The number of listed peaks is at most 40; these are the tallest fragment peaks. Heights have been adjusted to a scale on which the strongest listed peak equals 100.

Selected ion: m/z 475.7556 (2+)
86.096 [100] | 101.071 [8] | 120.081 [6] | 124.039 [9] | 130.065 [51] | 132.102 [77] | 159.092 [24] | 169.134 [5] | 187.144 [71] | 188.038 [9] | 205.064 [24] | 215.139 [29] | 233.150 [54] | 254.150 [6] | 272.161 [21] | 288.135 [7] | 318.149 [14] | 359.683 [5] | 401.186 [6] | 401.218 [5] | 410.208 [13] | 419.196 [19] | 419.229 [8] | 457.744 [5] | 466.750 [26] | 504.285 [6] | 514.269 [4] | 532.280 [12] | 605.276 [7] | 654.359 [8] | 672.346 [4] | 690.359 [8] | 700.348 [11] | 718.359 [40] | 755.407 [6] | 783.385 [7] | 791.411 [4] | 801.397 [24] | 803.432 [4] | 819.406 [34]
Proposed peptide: TLGM[Oxidation]IWTI
Conf.: 99%
PTMs: oxidation on M4 | Share of listed intensity explained: 82% | Bond coverage: 6 of 7 | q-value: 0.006 | Measured neutral mass: 949.497 Da
Matched peaks: 132.10 y1 | 233.15 y2 | 419.23 y3 | 215.14 b2 | 272.16 b3 | 419.20 b4 | 532.28 b5 | 718.36 b6 | 819.41 b7 | 401.22 y3-H2O | 254.15 b3-H2O | 401.19 b4-H2O | 514.27 b5-H2O | 654.36 b6-CH4SO | 700.35 b6-H2O | 755.41 b7-CH4SO | 801.40 b7-H2O | 187.14 a2 | 504.29 a5 | 791.41 a7 | 466.75 p-H2O++ | 205.06 internal GM[Oxidation] | 288.14 internal WT | 318.15 internal LGM[Oxidation] | 86.10 imm. L/I | 159.09 imm. W

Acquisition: Derived from Homo sapiens. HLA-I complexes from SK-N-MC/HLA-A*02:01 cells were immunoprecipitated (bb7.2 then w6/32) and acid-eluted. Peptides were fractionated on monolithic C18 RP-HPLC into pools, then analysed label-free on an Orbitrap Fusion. Experimental condition: run type: fraction series; strain: SK-N-MC expressing HLA-A*02:01; material: cells; health: Ewing sarcoma; treatment: interferon gamma; dose: 100 IU/mL; time: 24 h; extract: HLA class I peptides (bb7.2 immunoprecipitation); fraction: 3. Protease treatment was omitted before the peptides were measured. Acquired on Orbitrap Fusion with HCD.